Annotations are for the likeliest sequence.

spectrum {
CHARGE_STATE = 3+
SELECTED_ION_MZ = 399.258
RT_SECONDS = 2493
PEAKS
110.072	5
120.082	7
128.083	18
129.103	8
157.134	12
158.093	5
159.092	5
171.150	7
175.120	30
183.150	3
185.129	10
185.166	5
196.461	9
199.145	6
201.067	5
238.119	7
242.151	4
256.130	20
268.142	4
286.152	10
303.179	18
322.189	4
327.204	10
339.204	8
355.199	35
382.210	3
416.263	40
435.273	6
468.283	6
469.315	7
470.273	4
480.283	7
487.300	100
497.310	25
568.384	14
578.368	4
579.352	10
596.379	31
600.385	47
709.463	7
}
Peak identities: 175.120 = y1 +R, 303.179 = y2 +Q, 416.263 = y3 +L, 487.300 = y4 +A, 600.385 = y5 +I, 497.310 = b5, 596.379 = b6 +V, 709.463 = b7 +I, 158.093 = y1-NH3, 286.152 = y2-NH3, 470.273 = y4-NH3, 480.283 = b5-NH3, 578.368 = b6-H2O, 579.352 = b6-NH3, 469.315 = a5, 568.384 = a6, 157.134 = int. IA-CO, 185.129 = int. IA, 238.119 = int. PSA-H2O, 242.151 = int. LQ, 256.130 = int. PSA, 355.199 = int. PSAV, 468.283 = int. PSAVI
Top candidate: KLPSAVIALQR, probability 0.99
Chemical formula: C54H98N16O14 | Calculated monoisotopic mass: 1194.7448 Da | Share of listed intensity explained: 80% | Protein match: IQ calmodulin-binding motif-containing protein 1 (IQCB1, Q15051) | Order taken from the database: K1-A5

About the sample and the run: Sample species: Homo sapiens. Sample details: strain: HEK293; material: cells; fraction: 13. Cleaved with trypsin. Acquired with HCD fragmentation.